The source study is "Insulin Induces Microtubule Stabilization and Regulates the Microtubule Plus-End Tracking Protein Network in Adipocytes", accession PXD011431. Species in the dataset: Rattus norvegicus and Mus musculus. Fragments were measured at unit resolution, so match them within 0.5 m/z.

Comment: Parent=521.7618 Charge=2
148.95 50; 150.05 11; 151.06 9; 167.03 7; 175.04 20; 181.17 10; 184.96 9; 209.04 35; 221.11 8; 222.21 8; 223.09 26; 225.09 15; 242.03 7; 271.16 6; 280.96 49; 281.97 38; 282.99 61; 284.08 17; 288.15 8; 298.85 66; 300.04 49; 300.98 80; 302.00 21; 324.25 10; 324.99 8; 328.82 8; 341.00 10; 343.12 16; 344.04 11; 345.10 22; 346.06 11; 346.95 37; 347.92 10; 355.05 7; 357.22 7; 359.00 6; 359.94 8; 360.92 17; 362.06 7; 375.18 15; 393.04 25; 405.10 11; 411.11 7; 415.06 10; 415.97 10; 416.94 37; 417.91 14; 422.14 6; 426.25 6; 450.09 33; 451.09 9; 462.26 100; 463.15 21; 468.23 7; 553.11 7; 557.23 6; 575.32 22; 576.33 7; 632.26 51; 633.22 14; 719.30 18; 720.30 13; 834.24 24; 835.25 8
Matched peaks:
y1 +R	175.04
y2 +I	288.15
y3 +S	375.18
y4 +S	462.26
y5 +I	575.32
y6 +G	632.26
y7 +S	719.30
y8 +D	834.24
b2 +(-nh3)-QP	209.04
b4 +DS	411.11
b5 +G	468.23
y2-NH3	271.16
y3-H2O	357.22
y5-H2O	557.23
b4-H2O	393.04
b5-H2O	450.09
a2	181.17
a6	553.11
y4 isotope	463.15
y5 isotope	576.33
y6 isotope	633.22
y8 isotope	835.25
Possible identities:
1. (-nh3)-QPDSGISSIR	99%
PTMs: ammonia loss on the N-terminus
Formula: C43H71N13O17
Calculated monoisotopic mass: 1041.5091 Da
Precursor mass error: -0.0 ppm
Cleavages seen: 8 of 9
Precursor neutral mass: 1041.509 Da
Order not fixed by the main ion series: Q1-P2